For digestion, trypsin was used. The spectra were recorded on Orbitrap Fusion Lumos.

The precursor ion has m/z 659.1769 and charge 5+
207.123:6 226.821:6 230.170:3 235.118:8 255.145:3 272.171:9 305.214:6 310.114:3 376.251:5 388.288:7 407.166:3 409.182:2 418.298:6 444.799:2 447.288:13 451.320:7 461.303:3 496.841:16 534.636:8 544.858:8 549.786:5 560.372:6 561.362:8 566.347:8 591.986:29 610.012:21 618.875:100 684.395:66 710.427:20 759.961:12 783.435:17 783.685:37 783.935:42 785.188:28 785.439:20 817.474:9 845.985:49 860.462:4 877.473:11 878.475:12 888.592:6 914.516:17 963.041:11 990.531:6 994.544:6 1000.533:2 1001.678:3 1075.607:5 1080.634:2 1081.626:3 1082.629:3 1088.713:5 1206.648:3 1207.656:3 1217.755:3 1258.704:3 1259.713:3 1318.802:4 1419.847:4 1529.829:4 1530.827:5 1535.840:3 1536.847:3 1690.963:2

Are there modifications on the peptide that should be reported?
Yep: a TMTpro tag on the N-terminus, a TMTpro tag on K4 and a TMTpro tag on K20.

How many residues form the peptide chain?
Residue count: 22.

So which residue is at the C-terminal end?
R (arginine).

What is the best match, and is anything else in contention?
[TMTpro]-AAIK[TMTpro]EDMPHGDVTTESLALK[TMTpro]PR, 0.99

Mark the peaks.
207.12	int(PH-CO)
235.12	int(PH)
255.15	y2-NH3
272.17	y2
305.21	whole tag
310.11	int(HGD)
376.25	b1
407.17	int(PHGD)
409.18	int(HGDV)
444.80	y5++
447.29	b2
496.84	b4++
534.64	b9+++
544.86	y7++
560.37	b3
561.36	b5++
591.99	b11+++
610.01	y14+++
618.88	b6++
684.40	b7++
710.43	y10++
759.96	y11++
817.47	y12++
845.99	y13++
878.48	b11-H2O++
888.59	y5
914.52	y14++
963.04	y15++
1001.68	y6
1088.71	y7
1217.76	y8
1318.80	y9
1419.85	y10
1690.96	y13